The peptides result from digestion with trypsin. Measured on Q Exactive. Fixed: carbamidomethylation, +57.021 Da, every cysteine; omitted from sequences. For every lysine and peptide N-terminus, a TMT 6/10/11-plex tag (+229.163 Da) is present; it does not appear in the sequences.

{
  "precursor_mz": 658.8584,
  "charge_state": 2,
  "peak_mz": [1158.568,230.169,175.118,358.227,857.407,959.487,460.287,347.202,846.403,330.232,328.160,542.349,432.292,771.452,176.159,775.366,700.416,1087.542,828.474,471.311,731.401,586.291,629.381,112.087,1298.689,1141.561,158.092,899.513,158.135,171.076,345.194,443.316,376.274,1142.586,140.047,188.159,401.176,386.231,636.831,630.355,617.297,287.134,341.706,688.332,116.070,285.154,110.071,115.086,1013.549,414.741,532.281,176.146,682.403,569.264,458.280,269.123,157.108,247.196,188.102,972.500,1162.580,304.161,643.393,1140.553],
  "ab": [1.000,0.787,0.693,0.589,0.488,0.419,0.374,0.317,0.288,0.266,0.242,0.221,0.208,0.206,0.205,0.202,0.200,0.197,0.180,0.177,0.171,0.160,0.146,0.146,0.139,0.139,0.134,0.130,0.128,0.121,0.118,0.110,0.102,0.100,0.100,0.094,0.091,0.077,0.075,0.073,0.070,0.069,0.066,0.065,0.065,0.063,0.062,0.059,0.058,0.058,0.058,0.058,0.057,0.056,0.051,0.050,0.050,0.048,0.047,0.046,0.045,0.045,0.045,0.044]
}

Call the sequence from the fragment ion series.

Precursor neutral mass is 1315.702 Da (m/z 658.8584, charge state 2+).

y ladder from the C-terminus, baseline water + proton = 19.018:
y1 175.118: +156.100 = R
y2 304.161: +129.043 = E
y? 617.297: +313.136 = residues left unassigned
y? 688.332: +71.035 = A
y? 775.366: +87.034 = S
y? 846.403: +71.037 = A
y? 959.487: +113.084 = L/I
Taking the last y ion from MH+ leaves 357.22 = Q with the terminal +229.16

For the b series, read from the N-terminus and start from a proton (1.007):
b1 358.227: +357.220 = Q with the terminal +229.16
b2 471.311: +113.084 = L/I
b3 542.349: +71.038 = A
b4 629.381: +87.032 = S
b5 700.416: +71.035 = A
b6 771.452: +71.036 = A
b7 828.474: +57.022 = G
b8 899.513: +71.039 = A
b9 1013.549: +114.036 = N
b10 1142.586: +129.037 = E
End of the b ladder to MH+ - H2O: 156.11 = R

The peptide matched here is QLASAAGANER; its mass is calculated as 1315.705 Da. The steps do not tell L from I, so the letters chosen there are not shown by the ladders.

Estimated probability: 0.99
Assigned peaks: tag ion at 230.169, y1+ at 175.118, b1+ at 358.227, y10+ at 959.487, y9+ at 846.403, a1+ at 330.232, b3+ at 542.349, b6+ at 771.452, y8+ at 775.366, b5+ at 700.416, b7+ at 828.474, b2+ at 471.311, b4+ at 629.381, Imm-R-NH3 at 112.087, y1-NH3+ at 158.092, b8+ at 899.513, a2+ at 443.316, b10+ at 1142.586, y3-NH3+ at 401.176, y6+ at 617.297, y2-NH3+ at 287.134, y7+ at 688.332, b9+ at 1013.549, b5-H2O+ at 682.403, y1-H2O+ at 157.108, y2+ at 304.161